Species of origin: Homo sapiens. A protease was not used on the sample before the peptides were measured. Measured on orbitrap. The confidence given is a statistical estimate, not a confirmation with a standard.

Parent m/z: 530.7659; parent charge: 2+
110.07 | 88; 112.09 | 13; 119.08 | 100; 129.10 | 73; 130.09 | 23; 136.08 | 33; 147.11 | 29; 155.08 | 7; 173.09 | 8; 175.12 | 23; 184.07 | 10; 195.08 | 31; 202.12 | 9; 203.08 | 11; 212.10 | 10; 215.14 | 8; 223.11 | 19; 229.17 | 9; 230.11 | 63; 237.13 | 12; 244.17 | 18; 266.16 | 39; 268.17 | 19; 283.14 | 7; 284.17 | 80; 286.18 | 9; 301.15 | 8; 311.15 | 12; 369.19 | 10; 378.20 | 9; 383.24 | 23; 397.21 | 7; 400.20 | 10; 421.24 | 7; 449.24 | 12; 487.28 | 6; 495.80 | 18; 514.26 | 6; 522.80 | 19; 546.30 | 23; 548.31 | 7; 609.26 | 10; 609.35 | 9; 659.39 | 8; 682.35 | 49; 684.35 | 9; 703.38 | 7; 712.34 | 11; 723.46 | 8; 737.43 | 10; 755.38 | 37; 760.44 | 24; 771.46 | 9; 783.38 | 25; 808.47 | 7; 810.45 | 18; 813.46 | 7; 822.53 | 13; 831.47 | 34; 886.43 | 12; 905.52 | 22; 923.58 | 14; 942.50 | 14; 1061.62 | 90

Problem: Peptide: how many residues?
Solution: Length: 9 residues.

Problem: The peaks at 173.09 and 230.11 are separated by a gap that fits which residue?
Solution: Peak-to-peak difference 57.02; matches glycine (G), residue mass 57.02.

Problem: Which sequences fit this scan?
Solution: ATGRYYAMK
Probability correct: 0.98
Other candidates: none found

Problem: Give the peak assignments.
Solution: R-NH3 immonium at 112.09 | y1-H2O at 129.10 | y1-NH3 at 130.09 | Y immonium at 136.08 | y1 at 147.11 | b2-H2O at 155.08 | b2 at 173.09 | a3 at 202.12 | b3-H2O at 212.10 | b3 at 230.11 | b4-NH3 at 369.19 | a6 at 684.35 | b6 at 712.34 | a7 at 755.38 | b7 at 783.38

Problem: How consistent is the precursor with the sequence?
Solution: Theoretical m/z 530.7659; mass error +0.1 ppm.

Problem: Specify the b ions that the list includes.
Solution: b2, b3, b6 and b7.